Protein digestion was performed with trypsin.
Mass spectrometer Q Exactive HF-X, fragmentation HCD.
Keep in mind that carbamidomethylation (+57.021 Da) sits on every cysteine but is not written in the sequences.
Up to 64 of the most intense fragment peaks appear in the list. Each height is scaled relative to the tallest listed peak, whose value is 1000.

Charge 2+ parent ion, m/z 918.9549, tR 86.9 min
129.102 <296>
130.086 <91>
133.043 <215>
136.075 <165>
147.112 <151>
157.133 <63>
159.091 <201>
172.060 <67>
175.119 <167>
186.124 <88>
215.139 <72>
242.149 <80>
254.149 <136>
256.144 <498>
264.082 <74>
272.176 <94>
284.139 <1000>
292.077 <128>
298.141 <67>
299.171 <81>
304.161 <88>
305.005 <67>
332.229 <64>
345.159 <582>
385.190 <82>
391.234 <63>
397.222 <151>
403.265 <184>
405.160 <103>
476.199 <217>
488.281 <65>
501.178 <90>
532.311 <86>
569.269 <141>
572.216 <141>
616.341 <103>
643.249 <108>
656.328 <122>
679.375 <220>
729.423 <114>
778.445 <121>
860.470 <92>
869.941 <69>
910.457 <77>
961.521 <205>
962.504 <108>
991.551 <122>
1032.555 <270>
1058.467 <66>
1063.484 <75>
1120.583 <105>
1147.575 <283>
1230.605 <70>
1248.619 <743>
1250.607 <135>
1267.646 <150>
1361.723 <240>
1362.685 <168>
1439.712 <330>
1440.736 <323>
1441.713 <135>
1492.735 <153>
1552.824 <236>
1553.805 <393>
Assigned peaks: 175.12 y1 +R | 304.16 y2 +E | 488.28 y4 +AI | 616.34 y5 +Q | 729.42 y6 +L | 860.47 y7 +M | 961.52 y8 +T | 1032.56 y9 +A | 1147.58 y10 +D | 1248.62 y11 +T | 1361.72 y12 +I | 1492.74 y13 +M | 345.16 b3 +ALC | 476.20 b4 +M | 1230.61 y11-H2O | 157.13 a2 | 405.16 internal LCM | 133.04 Imm-C(cam)
Peptide: ALCMITDATMLQAIER
Certainty: 99%
Modifications: only the fixed ones
Chemical formula: C76H133N21O25S3
Theoretical neutral mass: 1835.8944 Da
Mass error: +0.5 ppm
Cleavages seen: 12 of 15
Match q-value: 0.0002
Measured neutral mass: 1835.895 Da
Order not shown by the fragments: A1-C3, A13-I14